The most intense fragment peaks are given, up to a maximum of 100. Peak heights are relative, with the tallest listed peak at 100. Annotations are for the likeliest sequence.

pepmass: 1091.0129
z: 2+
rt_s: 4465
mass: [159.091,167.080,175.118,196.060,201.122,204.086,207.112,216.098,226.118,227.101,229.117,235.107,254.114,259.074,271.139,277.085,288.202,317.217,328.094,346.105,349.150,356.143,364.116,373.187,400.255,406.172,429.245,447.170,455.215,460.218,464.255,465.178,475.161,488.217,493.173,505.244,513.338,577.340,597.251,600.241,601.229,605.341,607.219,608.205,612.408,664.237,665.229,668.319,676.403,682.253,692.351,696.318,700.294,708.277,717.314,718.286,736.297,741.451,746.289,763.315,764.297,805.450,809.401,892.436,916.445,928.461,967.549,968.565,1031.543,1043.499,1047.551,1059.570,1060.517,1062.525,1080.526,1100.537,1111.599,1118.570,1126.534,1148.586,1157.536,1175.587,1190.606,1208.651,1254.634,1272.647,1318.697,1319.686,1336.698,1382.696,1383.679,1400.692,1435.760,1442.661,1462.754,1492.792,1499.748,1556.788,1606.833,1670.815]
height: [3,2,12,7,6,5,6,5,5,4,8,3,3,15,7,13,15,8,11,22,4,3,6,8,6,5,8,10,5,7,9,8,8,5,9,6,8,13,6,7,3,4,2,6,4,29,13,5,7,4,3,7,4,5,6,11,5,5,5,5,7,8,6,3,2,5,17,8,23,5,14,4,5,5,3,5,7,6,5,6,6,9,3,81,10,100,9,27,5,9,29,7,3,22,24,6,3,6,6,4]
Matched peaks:
| m/z | ion |
|---|---|
| 1272.647 | y12 |
| 1208.651 | y12-CH4SO |
| 1383.679 | y13-NH3 |
| 664.237 | b6-H2O |
| 1031.543 | y9 |
| 346.105 | b3-H2O |
| 259.074 | b2-H2O |
| 665.229 | b6-NH3 |
| 277.085 | b2 |
| 577.340 | y5 |
| 1254.634 | y12-H2O |
| 464.255 | y4 |
| 1382.696 | y13-H2O |
| 1175.587 | y11 |
| 493.173 | b4-H2O |
| 513.338 | y5-CH4SO |
| 805.450 | y7 |
| 229.117 | internal EV |
| 317.217 | y3 |
| 676.403 | y6 |
| 1400.692 | y13 |
| 271.139 | internal NGV |
| 764.297 | b7-NH3 |
| 1111.599 | y11-CH4SO |
| 1556.788 | y15 |
| 1492.792 | y15-CH4SO |
| 597.251 | internal PGSPEE |
| 1606.833 | y16-CH4SO |
| 1118.570 | y10 |
| 364.116 | b3 |
| 717.314 | b7-CH4SO |
| 608.205 | b5-NH3 |
| 207.112 | internal SF-CO |
| 400.255 | y4-CH4SO |
| 201.122 | internal EV-CO |
| 763.315 | b7-H2O |
| 455.215 | internal PEEV |
| 406.172 | internal SFNG |
| 226.118 | internal QP |
| 1336.698 | y13-CH4SO |
| 741.451 | y7-CH4SO |
| 227.101 | internal PE |
| 1670.815 | y16 |
| 349.150 | internal SFN |
| 612.408 | y6-CH4SO |
| 682.253 | b6 |
| 356.143 | internal PEE |
| 235.107 | internal SF |
| 1499.748 | y14 |
| 692.351 | y13-NH3(2+) |
| 607.219 | b5-H2O |
Peptide call: EM[+15.9949]SFNGVQPGSPEEVLM[+15.9949]GLK
P(correct): 99%
Mods: oxidation on M2 and oxidation on M17; Chemical formula: C93H149N23O33S2; Theoretical neutral mass: 2180.0130 Da; Precursor error: -0.8 ppm; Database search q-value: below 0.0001; Source protein: Transglutaminase-like domain-containing protein (DPMN_165243, A0A9D4EVQ6); Location: 696-715; Taxon: Dreissena polymorpha; Measured neutral mass: 2180.011 Da; Order not shown by the fragments: E1-M2, P12-E13, G18-K20

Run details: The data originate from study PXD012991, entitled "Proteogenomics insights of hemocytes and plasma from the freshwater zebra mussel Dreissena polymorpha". The sample was sourced from Dreissena polymorpha. Enzyme used for proteolysis: trypsin. Tandem mass spectra were obtained on Q Exactive.